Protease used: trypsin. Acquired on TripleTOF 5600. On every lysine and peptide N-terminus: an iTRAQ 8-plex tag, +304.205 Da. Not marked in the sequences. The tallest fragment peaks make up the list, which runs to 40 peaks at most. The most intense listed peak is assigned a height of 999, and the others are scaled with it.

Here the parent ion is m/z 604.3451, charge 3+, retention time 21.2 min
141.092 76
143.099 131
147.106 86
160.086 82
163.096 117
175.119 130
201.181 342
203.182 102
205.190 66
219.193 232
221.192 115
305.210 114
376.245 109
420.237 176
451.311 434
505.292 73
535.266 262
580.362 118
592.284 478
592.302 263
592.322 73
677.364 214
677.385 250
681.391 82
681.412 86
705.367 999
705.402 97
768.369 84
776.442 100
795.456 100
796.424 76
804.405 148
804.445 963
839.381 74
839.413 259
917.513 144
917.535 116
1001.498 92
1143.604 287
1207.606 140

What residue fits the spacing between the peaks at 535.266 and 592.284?
Between the peaks lies a gap of 57.018, matching glycine (G), for which the residue mass is 57.021.

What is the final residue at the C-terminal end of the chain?
That is lysine (K).

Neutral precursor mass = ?
M = (m/z − 1.00728) × 3 = 1810.013 Da.

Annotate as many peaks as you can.
451.311 [y1] | 580.362 [y2] | 681.412 [y3] | 795.456 [y4] | 420.237 [b1] | 535.266 [b2] | 592.284 [b3] | 705.367 [b4] | 804.445 [b5] | 917.535 [b6] | 776.442 [a5] | 305.210 [intact tag]

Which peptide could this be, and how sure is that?
DDGIVIVNTEK
Confidence: 99%
Runners-up: none in contention